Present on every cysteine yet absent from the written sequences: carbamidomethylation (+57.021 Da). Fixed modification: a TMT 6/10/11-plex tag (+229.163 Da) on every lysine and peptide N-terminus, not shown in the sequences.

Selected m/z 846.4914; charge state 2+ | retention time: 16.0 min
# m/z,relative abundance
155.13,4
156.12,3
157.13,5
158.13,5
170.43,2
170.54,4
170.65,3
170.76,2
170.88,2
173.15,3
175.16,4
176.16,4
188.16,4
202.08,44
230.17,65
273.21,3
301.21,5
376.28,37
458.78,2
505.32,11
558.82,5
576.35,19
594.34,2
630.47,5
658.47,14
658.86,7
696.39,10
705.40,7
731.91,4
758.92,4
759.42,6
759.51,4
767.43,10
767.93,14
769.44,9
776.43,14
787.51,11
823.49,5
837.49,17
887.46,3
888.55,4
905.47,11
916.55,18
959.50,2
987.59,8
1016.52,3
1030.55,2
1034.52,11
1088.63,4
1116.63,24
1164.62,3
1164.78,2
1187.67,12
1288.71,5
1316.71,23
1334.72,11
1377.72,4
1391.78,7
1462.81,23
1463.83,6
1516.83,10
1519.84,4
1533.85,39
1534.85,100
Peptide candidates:
  AKEEAEAEK, probability 99%
Modifications: only the fixed ones; Calculated mass: 1690.9710 Da; Precursor error: -1.6 ppm; Share of listed intensity explained: 51%; Bond coverage: 8 of 8; Precursor neutral mass: 1690.968 Da; Order taken from the database: none
Fragment assignments:
376.28: y1 +K
505.32: y2 +E
576.35: y3 +A
705.40: y4 +E
776.43: y5 +A
905.47: y6 +E
1034.52: y7 +E
1391.78: y8 +K
696.39: y8++
301.21: b1 +A
658.47: b2 +K
787.51: b3 +E
916.55: b4 +E
458.78: b4++
987.59: b5 +A
1116.63: b6 +E
558.82: b6++
1187.67: b7 +A
594.34: b7++
1316.71: b8 +E
658.86: b8++
887.46: y6-H2O
1016.52: y7-H2O
273.21: a1
630.47: a2
759.51: a3
888.55: a4
1088.63: a6
837.49: p-H2O++
230.17: tag ion

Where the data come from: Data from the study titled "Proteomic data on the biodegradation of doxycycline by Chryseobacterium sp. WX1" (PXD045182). Source species: Chryseobacterium sp. P567. Sample details: strain: WX1; material: cells; time: 24 h; medium: doxycycline degradation medium. The digestion used trypsin. These are HCD spectra acquired on Orbitrap Exploris 480.